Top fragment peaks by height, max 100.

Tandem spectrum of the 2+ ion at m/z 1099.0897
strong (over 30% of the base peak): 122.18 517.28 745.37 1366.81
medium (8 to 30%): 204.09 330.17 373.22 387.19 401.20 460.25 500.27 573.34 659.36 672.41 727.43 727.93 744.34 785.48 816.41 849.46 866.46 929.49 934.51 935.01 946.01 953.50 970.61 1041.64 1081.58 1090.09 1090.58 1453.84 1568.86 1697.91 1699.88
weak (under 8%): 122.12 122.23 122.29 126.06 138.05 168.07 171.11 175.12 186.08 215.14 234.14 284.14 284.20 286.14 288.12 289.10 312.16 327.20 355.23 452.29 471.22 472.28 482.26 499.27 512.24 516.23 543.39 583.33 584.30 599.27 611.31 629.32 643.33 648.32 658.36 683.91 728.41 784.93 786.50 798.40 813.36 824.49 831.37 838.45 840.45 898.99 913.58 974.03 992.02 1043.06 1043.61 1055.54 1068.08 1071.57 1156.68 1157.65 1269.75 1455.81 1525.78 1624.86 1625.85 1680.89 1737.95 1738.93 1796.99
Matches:
#1 LTDAVEDSPLDAGKLVLSPTR (confidence 99%)
Modifications: none
Chemical formula: C95H161N25O34
Explained intensity: 49%
Bond coverage: 18 of 20
Neutral mass: 2196.165 Da
Residues the ladder does not order: L1-T2, P19-T20
Matched peaks: 171.11: internal-AV; 175.12: y1; 215.14: b2; 286.14: internal-DAV; 288.12: internal-TDA; 312.16: b3-H2O; 330.17: b3; 373.22: y3; 387.19: internal-TDAV; 401.20: b4; 460.25: y4; 472.28: a5; 482.26: b5-H2O; 500.27: b5; 573.34: y5; 611.31: b6-H2O; 629.32: b6; 672.41: y6; 683.91: y13^2; 727.43: y14^2; 727.93: y14^2 M+1; 744.34: b7; 784.93: y15^2; 785.48: y7; 813.36: b8-H2O; 831.37: b8; 840.45: y16-H2O^2; 849.46: y16^2; 898.99: y17^2; 913.58: y8; 934.51: y18^2; 935.01: y18^2 M+1; 970.61: y9; 992.02: y19^2; 1041.64: y10; 1090.09: precursor-H2O^2; 1090.58: precursor-NH3^2; 1156.68: y11; 1269.75: y12; 1366.81: y13; 1453.84: y14; 1525.78: b15; 1568.86: y15; 1624.86: b16; 1625.85: b16 M+1; 1680.89: y16-NH3; 1697.91: y16; 1737.95: b17; 1796.99: y17

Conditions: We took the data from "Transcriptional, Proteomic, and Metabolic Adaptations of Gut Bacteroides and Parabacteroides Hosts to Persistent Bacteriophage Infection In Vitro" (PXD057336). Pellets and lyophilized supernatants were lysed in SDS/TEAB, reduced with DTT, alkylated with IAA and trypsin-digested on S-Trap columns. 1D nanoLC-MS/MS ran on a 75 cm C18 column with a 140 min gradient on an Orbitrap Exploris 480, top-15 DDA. Proteins were proteolysed with trypsin. The instrument was Orbitrap Exploris 480, and the fragmentation method was HCD.